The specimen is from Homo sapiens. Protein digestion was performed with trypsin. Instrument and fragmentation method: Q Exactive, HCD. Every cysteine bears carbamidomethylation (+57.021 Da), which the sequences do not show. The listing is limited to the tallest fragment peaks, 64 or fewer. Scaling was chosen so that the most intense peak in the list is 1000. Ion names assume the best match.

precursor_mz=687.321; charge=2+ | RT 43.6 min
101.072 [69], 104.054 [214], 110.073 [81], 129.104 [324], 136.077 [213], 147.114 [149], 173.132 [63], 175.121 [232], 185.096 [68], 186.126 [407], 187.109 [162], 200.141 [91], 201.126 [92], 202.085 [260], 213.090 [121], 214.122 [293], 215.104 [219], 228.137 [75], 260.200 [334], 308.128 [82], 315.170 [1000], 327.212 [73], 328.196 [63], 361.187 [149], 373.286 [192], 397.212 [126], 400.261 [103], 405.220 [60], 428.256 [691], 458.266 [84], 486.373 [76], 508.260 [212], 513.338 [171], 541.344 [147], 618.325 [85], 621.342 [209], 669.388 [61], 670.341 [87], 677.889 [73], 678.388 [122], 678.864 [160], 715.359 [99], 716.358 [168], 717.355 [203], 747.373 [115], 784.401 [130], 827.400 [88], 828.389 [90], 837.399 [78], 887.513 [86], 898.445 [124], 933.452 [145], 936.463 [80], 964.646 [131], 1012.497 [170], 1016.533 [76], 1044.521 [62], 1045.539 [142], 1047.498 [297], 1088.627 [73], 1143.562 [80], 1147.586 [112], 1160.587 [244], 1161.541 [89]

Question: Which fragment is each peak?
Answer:
imm M: 104.054
imm Y: 136.077
y1: 175.121
b2-H2O: 213.090
y3: 361.187
y4: 508.260
y5: 621.342
y6: 784.401
y7: 898.445
y8: 1012.497

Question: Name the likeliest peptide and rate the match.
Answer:
1. ETMNNYLFGER	very high

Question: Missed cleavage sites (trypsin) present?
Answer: Missed sites: 0.

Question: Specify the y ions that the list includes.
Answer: y1, y3, y4, y5, y6, y7 and y8.

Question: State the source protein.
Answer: MKI67 FHA domain-interacting nucleolar phosphoprotein (NIFK, Q9BYG3), residues 104 to 114.